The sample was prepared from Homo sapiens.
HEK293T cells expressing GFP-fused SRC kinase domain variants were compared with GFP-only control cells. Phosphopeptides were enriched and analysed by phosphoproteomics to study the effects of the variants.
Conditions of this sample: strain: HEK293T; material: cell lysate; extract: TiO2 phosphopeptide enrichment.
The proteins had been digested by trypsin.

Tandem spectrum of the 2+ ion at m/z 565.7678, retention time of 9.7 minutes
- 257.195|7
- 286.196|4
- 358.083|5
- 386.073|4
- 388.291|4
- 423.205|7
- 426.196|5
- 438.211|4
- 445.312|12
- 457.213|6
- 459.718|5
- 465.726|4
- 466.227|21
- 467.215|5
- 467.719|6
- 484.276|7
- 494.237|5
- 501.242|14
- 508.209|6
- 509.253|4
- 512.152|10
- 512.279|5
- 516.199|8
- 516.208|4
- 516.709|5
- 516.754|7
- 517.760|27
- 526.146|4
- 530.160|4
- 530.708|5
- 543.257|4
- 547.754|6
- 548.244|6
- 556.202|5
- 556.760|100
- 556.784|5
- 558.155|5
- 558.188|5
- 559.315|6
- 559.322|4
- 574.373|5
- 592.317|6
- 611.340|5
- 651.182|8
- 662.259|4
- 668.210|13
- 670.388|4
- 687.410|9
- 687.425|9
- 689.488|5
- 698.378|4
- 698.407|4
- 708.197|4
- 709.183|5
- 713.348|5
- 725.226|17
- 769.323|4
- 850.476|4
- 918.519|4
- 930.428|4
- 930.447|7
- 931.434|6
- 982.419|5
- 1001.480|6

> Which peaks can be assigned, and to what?
388.291 y3, 445.312 y4, 687.410 y6, 930.447 y7, 465.726 y7++, 1001.480 y8, 501.242 y8++, 558.155 b4, 257.195 y2-H2O, 670.388 y6-NH3, 457.213 y7-NH3++, 668.210 b5-H2O, 725.226 b6-H2O, 530.160 a4, 556.760 precursor-H2O++

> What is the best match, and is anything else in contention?
1. EAY[Phospho]NQGLKK - firm

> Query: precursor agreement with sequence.
The m/z calculates to 565.7657, so the error is +3.7 ppm.

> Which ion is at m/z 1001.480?
At m/z 1001.480 the ion is y8, which denotes the last 8 residues (AYNQGLKK), charge 1+.